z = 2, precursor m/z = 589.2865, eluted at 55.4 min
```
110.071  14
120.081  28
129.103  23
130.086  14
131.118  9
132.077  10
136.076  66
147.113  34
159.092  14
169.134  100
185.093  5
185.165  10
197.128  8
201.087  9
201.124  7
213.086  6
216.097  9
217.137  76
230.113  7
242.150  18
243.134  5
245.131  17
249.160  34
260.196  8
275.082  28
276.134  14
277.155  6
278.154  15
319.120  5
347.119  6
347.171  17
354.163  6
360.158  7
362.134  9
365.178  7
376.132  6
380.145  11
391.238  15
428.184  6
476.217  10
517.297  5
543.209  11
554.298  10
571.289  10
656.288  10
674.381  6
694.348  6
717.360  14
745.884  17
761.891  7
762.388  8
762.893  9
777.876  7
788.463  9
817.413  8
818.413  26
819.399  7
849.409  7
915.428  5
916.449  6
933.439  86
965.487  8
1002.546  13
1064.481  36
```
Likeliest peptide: LMDTYYLMK 0.99
Modified residues: none
Chemical formula: C54H84N10O15S2
Precursor mass error: +2.2 ppm
Intensity explained: 51%
Bonds covered: 8 of 8
Protein's organism: Mus musculus
Residues the ladder does not order: none
Fragment ions: 129.103 (y1-H2O), 130.086 (y1-NH3), 136.076 (imm(Y)), 147.113 (y1), 217.137 (a2), 245.131 (b2), 249.160 (YL-CO internal), 277.155 (YL internal), 278.154 (y2), 360.158 (b3), 362.134 (DTY-H2O internal), 380.145 (DTY internal), 391.238 (y3), 428.184 (TYY internal), 543.209 (DTYY internal), 554.298 (y4), 717.360 (y5), 818.413 (y6), 915.428 (y7-H2O), 933.439 (y7), 1064.481 (y8)

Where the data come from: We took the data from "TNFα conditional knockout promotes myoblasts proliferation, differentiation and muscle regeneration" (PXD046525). Sample: Mus musculus. Recorded for this sample: material: primary myoblasts; genotype: floxed control (Tnf flox); time: 2 days differentiation; extract: nuclear protein fraction. The sample was digested using trypsin. For these measurements the instrument was Orbitrap Exploris 480 and fragmentation was done by HCD.